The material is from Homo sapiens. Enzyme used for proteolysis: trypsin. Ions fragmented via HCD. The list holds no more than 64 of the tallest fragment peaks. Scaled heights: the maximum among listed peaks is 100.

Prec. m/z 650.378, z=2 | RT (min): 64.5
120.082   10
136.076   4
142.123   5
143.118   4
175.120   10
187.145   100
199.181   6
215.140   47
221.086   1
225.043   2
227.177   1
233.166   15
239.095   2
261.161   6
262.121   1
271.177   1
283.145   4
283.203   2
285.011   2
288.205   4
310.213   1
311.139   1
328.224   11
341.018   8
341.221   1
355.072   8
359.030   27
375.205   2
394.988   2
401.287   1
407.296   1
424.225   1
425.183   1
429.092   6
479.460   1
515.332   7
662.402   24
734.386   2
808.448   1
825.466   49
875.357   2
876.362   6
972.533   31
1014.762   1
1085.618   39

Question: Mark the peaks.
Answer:
120.082,immonium F
136.076,immonium Y
175.120,y1
187.145,a2
199.181,internal IL-CO
215.140,b2
227.177,internal IL
233.166,internal LF-CO
261.161,internal LF
262.121,internal FN
271.177,y2-NH3
283.145,internal FY-CO
288.205,y2
310.213,b3-H2O
311.139,internal FY
328.224,b3
341.221,internal NLL
375.205,internal FNL
401.287,y3
424.225,internal LFY
425.183,internal YFN
515.332,y4
662.402,y5
825.466,y6
972.533,y7
1085.618,y8

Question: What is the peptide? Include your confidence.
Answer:
1. TILFYFNLLR	almost certain

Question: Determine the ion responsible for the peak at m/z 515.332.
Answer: Ion: y4. m/z: 515.332. Corresponds to the last 4 residues (NLLR), charge 1+.

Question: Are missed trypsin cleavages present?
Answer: None present.

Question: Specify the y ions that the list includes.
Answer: y1, y2, y3, y4, y5, y6, y7 and y8.

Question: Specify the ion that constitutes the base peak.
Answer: Ion a2 is the peak at m/z 187.145: the first 2 residues (TI), charge 1+, minus CO.